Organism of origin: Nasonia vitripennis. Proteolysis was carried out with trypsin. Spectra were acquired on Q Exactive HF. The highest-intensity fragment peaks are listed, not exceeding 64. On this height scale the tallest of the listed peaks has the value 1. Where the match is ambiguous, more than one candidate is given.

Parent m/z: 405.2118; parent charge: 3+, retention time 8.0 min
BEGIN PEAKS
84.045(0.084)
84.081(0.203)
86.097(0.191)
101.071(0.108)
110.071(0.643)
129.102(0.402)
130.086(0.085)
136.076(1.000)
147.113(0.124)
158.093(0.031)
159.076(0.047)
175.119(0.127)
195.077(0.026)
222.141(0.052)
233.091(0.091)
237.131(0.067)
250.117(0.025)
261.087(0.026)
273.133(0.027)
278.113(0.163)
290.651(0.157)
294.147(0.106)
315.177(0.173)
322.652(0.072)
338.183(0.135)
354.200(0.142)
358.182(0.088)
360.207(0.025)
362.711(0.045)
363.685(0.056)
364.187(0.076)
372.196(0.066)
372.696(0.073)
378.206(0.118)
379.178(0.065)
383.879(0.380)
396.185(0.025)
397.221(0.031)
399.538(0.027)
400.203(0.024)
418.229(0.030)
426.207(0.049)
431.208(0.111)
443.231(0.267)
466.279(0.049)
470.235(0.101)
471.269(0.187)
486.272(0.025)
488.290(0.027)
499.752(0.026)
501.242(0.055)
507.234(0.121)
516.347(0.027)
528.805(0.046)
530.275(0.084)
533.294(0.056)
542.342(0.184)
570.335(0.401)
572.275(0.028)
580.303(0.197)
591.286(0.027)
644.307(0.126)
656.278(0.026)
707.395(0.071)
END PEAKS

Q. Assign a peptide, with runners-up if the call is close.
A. RNSIVHQGM(+15.99)R
P(correct): 0.99

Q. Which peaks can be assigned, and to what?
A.
| m/z | ion |
|---|---|
| 110.071 | H immonium |
| 570.335 | b5 |
| 383.879 | parent-CH4SO+++ |
| 86.097 | L/I immonium |
| 471.269 | b4 |
| 542.342 | a5 |
| 315.177 | y3-CH4SO |
| 290.651 | y5-CH4SO++ |
| 354.200 | b6++ |
| 175.119 | y1 |
| 507.234 | y4 |
| 101.071 | Q immonium |
| 358.182 | b3 |
| 84.045 | Q-NH3 immonium |
| 322.652 | y5++ |
| 707.395 | b6 |
| 379.178 | y3 |
| 158.093 | y1-NH3 |
| 418.229 | b7++ |
| 399.538 | parent-NH3+++ |

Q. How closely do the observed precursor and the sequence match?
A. Using the theoretical m/z of 405.2121, one obtains an error of -0.8 ppm.

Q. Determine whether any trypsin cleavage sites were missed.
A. The missed-cleavage count is 1, with no cut after R1.

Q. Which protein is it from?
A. Sodium/potassium-transporting ATPase subunit alpha (A0A7M7IQN1), residues 962 to 971; it is shared, with other genes numbering 11.

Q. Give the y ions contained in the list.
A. y1, y3, y4 and y5.